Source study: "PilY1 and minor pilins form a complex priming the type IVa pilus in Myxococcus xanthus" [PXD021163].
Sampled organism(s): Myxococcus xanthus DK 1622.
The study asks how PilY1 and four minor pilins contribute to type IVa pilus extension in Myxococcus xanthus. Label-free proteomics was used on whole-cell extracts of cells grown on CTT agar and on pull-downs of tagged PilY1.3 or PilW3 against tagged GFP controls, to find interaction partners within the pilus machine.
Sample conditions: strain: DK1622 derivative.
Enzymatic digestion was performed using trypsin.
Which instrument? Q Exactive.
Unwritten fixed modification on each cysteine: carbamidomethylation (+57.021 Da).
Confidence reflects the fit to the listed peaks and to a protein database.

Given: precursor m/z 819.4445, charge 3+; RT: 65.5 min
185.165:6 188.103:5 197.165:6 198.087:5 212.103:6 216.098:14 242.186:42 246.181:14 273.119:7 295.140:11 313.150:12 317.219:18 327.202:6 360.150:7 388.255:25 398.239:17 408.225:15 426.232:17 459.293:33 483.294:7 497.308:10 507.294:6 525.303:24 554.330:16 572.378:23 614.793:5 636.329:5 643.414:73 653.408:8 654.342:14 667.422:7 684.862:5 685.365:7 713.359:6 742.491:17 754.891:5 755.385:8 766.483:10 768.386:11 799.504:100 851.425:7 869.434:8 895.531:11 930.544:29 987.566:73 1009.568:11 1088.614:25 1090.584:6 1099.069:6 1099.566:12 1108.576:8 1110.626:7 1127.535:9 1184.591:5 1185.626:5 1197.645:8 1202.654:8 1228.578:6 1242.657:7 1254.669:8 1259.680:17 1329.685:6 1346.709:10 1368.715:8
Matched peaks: [(246.181, "y2 +VK"), (317.219, "y3 +A"), (388.255, "y4 +A"), (459.293, "y5 +A"), (572.378, "y6 +L"), (643.414, "y7 +A"), (799.504, "y9 +GV"), (930.544, "y10 +M"), (987.566, "y11 +G"), (1088.614, "y12 +T"), (1202.654, "y13 +N"), (1259.680, "y14 +G"), (1346.709, "y15 +S"), (242.186, "b2 +LK"), (554.330, "b6"), (766.483, "b8 +IV"), (895.531, "b9 +E"), (1009.568, "b10 +N"), (1110.626, "b11 +T"), (1197.645, "b12 +S"), (1254.669, "b13 +G"), (1368.715, "b14 +N"), (684.862, "b14++"), (1185.626, "y13-NH3"), (1242.657, "y14-NH3"), (1329.685, "y15-NH3"), (1099.069, "y24-H2O++"), (1099.566, "y24-NH3++"), (754.891, "b16-H2O++"), (755.385, "b16-NH3++"), (188.103, "internal NT-CO"), (198.087, "internal NT-H2O"), (212.103, "internal PGG"), (216.098, "internal NT"), (273.119, "internal GNT"), (313.150, "internal PGGT"), (327.202, "internal ALAA"), (360.150, "internal NTSG"), (426.232, "internal PGGTI"), (525.303, "internal PGGTIV"), (685.365, "b14++ isotope")]
Rank 1: LKPGGTIVENTSGNTGMGVALAAAVK
Confidence in the match: near certain
Mods: none | Elemental formula: C105H182N30O35S | Protein: Cystathionine beta-synthase (MXAN_2041, Q1DAQ3) | Protein positions: 61-86 | Measured neutral mass: 2455.312 Da